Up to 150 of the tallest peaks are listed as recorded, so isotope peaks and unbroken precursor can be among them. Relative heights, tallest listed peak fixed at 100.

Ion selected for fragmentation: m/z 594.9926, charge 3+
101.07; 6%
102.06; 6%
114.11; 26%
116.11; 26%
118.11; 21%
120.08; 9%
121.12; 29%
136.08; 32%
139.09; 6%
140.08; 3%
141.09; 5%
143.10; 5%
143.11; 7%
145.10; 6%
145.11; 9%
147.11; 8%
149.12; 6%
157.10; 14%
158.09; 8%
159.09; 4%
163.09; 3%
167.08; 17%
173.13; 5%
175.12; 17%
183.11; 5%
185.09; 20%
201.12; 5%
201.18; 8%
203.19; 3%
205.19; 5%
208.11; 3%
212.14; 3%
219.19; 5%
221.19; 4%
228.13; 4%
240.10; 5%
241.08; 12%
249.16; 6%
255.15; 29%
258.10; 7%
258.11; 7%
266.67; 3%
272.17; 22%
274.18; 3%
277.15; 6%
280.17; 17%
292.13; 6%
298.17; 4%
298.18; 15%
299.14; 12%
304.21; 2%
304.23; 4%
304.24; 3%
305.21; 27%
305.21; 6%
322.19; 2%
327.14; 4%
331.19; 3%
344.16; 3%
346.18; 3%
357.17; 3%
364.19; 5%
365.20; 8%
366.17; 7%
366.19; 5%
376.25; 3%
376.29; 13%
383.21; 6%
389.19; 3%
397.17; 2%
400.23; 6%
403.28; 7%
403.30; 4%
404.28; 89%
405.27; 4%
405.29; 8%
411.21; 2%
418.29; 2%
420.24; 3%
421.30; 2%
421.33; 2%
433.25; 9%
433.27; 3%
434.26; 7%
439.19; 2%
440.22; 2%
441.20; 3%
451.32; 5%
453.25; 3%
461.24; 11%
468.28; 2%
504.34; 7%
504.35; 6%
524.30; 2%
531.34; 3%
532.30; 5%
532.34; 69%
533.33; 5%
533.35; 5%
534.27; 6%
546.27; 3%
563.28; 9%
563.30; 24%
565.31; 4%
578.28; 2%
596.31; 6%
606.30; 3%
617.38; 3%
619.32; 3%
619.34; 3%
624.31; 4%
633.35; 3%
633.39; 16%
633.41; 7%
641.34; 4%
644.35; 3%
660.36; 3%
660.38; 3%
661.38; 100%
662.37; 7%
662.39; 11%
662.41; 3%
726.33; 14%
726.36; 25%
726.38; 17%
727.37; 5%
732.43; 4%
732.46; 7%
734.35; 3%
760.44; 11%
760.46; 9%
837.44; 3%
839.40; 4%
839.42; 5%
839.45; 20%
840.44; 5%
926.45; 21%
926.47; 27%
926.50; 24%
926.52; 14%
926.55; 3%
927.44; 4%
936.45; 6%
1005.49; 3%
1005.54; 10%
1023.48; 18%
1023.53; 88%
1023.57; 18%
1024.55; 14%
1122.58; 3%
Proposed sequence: [iTRAQ8plex]-VQEVPSLYYQPR
Posterior probability: 99%
Elemental formula: C75[13C]7H127N20[15N]O23
Calculated mass: 1781.9619 Da
Precursor error: -3.3 ppm
Intensity explained: 59%
Backbone bonds with an ion: 11 of 11
Species: Felis catus
Assigned peaks: 102.06 is imm(E); 114.11 is reporter ion; 116.11 is reporter ion; 118.11 is reporter ion; 121.12 is reporter ion; 136.08 is imm(Y); 157.10 is internal PS-CO; 158.09 is y1-NH3; 167.08 is internal PS-H2O; 173.13 is internal SL-CO; 175.12 is y1; 183.11 is internal SL-H2O; 185.09 is internal PS; 201.12 is internal SL; 249.16 is internal LY-CO; 255.15 is y2-NH3; 272.17 is y2; 277.15 is internal LY; 292.13 is internal YQ; 299.14 is internal YY-CO; 305.21 is cleaved tag; 327.14 is internal YY; 376.29 is a1; 383.21 is y3-NH3; 389.19 is internal YQP; 400.23 is y3; 404.28 is b1; 405.29 is b1 iso1; 504.35 is a2; 532.34 is b2; 533.35 is b2 iso1; 546.27 is y4-NH3; 563.30 is y4; 624.31 is internal PSLYY; 633.39 is a3; 644.35 is b3-NH3; 661.38 is b3; 662.39 is b3 iso1; 726.36 is y5; 760.46 is b4; 839.45 is y6; 926.47 is y7; 926.52 is b6-H2O; 1005.54 is y8-H2O; 1023.53 is y8; 1122.58 is y9

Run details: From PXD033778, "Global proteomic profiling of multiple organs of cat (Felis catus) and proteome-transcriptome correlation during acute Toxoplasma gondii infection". Taxon: Felis catus. Peptides were generated by digestion with trypsin. Acquisition was done on TripleTOF 5600.